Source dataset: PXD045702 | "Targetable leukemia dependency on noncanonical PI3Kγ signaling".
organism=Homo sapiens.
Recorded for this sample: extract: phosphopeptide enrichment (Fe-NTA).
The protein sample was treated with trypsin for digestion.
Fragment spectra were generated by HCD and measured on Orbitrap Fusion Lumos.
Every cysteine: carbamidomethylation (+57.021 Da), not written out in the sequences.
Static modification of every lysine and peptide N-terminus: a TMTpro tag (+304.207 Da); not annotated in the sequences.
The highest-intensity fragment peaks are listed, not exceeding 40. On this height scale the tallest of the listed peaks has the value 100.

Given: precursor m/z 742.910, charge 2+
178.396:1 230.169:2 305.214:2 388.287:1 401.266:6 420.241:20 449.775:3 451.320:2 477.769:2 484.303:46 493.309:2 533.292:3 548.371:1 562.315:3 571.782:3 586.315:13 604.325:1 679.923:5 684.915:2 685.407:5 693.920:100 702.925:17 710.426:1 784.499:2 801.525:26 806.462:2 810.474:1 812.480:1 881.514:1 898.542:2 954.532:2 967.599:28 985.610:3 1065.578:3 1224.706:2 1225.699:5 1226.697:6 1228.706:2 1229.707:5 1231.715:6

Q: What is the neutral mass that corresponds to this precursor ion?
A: With 1.00728 as the proton mass, (m/z − 1.00728) × 2 = 1483.805 Da.

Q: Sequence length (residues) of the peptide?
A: Its length is 7 residues.

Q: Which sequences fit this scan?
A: DPS(ph)PPRK (probable, 85%)

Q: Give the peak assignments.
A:
  693.920 precursor-H3PO4²⁺
  484.303 y6-H3PO4²⁺
  967.599 y6-H3PO4
  801.525 y4
  420.241 b1
  586.315 b3-H3PO4
  401.266 y4²⁺
  1065.578 y6
  533.292 y6²⁺
  784.499 y4-NH3
  305.214 intact tag
  451.320 y1

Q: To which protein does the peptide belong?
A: Nucleolar MIF4G domain-containing protein 1 (NOM1, Q5C9Z4), residues 137 to 143.